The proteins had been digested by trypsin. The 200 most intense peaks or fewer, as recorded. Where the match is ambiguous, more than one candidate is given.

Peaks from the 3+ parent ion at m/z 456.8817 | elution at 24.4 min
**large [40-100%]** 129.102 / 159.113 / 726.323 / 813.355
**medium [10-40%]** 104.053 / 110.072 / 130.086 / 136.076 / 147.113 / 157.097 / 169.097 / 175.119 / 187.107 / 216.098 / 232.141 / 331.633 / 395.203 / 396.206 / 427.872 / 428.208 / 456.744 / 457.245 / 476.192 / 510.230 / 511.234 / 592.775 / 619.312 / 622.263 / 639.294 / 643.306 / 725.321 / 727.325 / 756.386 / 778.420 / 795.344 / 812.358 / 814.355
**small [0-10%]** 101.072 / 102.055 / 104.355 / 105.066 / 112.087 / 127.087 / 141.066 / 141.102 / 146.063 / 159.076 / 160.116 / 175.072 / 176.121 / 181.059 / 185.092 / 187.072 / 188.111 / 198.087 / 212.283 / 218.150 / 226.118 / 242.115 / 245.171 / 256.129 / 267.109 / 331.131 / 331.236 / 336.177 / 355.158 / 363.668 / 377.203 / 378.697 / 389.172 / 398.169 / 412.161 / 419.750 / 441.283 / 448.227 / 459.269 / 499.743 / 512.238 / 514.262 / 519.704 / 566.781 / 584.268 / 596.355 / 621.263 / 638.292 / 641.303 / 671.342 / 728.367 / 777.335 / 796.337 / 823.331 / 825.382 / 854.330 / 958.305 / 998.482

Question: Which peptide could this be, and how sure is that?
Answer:
  SPGENC(+57.02)QHQLAK | firm

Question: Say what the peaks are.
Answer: y1 = 147.113 | y2 = 218.150 | y3 = 331.236 | y5 = 596.355 | y8 = 998.482 | y8++ = 499.743 | y10++ = 592.775 | y11++ = 641.303 | y11+++ = 427.872 | b2 = 185.092 | b3 = 242.115 | b9++ = 519.704 | y1-H2O = 129.102 | y1-NH3 = 130.086 | y4-H2O = 441.283 | y10-NH3++ = 584.268 | a2 = 157.097 | Imm-Q = 101.072 | Imm-E = 102.055 | Imm-H = 110.072 | y11+++ M+1 = 428.208